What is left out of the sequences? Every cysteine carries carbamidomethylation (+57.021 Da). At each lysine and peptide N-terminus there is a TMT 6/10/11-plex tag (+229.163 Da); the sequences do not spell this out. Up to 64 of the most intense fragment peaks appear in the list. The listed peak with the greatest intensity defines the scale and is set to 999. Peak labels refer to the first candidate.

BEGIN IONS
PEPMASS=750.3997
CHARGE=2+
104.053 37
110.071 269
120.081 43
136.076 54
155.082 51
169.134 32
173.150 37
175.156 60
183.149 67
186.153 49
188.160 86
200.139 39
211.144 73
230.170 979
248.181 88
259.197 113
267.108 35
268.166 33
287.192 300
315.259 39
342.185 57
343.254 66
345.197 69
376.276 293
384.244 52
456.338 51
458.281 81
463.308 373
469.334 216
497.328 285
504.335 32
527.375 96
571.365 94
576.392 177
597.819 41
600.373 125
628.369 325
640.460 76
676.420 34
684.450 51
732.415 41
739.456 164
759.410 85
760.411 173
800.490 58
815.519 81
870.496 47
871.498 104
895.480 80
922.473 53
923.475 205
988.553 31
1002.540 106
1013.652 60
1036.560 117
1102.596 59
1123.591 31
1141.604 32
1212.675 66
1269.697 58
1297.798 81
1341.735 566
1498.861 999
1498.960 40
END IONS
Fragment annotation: b1+ +I (343.254) | b2+ +L (456.338) | b3+ +A (527.375) | b4+ +L (640.460) | b5+ +C (800.490) | b7+ +MG (988.553) | b8+ +N (1102.596) | a1+ (315.259) | imm. M (104.053) | imm. H (110.071) | tag ion (230.170)
Peptide: ILALCMGNHEL - more likely than not
Neutral mass: 1498.785 Da

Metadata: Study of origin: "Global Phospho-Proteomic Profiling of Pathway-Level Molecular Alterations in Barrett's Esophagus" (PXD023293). In terms of species, the sample is from Homo sapiens. The sample was digested using trypsin. The mass spectrometer used for acquisition was Q Exactive HF-X. Fragments with a clear isotope pattern were recalculated as singly charged ions.